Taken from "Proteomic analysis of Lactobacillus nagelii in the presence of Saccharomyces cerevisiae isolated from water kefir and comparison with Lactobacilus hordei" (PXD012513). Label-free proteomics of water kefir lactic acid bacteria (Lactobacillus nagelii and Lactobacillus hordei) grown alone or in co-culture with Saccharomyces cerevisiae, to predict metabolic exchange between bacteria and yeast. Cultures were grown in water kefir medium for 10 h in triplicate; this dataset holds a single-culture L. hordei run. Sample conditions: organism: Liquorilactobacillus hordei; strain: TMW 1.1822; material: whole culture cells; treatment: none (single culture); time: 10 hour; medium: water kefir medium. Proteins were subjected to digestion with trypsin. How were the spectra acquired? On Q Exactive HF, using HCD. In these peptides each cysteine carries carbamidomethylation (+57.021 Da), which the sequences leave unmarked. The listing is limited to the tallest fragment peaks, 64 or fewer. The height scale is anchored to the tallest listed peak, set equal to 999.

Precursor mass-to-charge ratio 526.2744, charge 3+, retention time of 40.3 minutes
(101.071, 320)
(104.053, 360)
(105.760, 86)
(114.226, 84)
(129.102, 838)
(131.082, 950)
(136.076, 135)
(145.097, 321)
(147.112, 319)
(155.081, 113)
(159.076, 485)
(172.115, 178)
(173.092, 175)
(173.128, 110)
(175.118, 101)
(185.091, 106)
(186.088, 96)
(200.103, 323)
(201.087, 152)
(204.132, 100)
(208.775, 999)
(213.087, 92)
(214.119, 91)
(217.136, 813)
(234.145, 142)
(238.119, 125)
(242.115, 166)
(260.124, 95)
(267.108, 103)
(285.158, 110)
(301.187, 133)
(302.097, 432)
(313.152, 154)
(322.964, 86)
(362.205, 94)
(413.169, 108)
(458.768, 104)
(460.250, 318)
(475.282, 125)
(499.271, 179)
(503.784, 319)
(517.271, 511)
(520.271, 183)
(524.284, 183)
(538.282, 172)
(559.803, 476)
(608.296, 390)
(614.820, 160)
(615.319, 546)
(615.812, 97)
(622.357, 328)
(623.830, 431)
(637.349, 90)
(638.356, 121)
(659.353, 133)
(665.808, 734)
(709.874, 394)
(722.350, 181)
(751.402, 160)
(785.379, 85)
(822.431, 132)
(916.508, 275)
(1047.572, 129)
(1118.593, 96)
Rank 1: SATAQAMSQLKGQQK (confident)
Modified residues: none
Molecular formula: C64H113N21O23S
Monoisotopic mass: 1575.8039 Da
Share of listed intensity explained: 44%
Bonds covered: 8 of 14
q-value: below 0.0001
Protein's organism: Liquorilactobacillus hordei
Neutral mass: 1575.801 Da
Peak annotations: a2 131.082, y1-H2O 129.102, y11-NH3++ 615.319, b2 159.076, y10++ 559.803, y11++ 623.830, y13++ 709.874, immonium M 104.053, immonium Q 101.071, y1 147.112, y4 460.250, y8 916.508, y9++ 524.284, parent-H2O+++ 520.271, b3-H2O 242.115, y11-H2O++ 614.820, b4-H2O 313.152, y12++ 659.353, y9 1047.572, y8++ 458.768, y10 1118.593, b3 260.124